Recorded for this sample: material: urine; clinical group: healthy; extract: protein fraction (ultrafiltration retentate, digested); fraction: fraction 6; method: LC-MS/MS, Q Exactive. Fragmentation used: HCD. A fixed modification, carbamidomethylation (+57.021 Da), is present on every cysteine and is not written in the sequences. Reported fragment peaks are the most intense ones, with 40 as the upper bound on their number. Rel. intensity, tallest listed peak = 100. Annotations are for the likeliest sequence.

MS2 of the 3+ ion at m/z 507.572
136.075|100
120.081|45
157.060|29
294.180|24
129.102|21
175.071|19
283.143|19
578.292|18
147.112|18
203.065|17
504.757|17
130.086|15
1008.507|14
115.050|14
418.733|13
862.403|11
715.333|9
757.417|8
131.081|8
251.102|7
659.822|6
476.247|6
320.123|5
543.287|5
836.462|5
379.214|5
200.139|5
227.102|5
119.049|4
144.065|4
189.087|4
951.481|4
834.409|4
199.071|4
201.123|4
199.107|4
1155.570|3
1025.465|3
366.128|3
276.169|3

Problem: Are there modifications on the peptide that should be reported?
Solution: Yes, deamidation on N6.

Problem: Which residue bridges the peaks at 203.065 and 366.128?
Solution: Spacing 163.063 -> tyrosine (Y), residue mass 163.063.

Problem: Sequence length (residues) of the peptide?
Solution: 13 residues long.

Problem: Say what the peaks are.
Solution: immonium F 120.081 | y1-H2O+ 129.102 | y1-NH3+ 130.086 | immonium Y 136.075 | y1+ 147.112 | a2+ 175.071 | internal-VT 201.123 | b2+ 203.065 | y2-H2O+ 276.169 | y2+ 294.180 | internal-FGN[+0.9840] 320.123 | b3+ 366.128 | y7++ 418.733 | y8++ 476.247 | y9++ 504.757 | y10++ 578.292 | y11++ 659.822 | y7+ 836.462 | y8+ 951.481 | y9+ 1008.507 | y10+ 1155.570

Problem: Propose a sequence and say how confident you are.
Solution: SDYFGN[+0.9840]GRVTEFK (99%)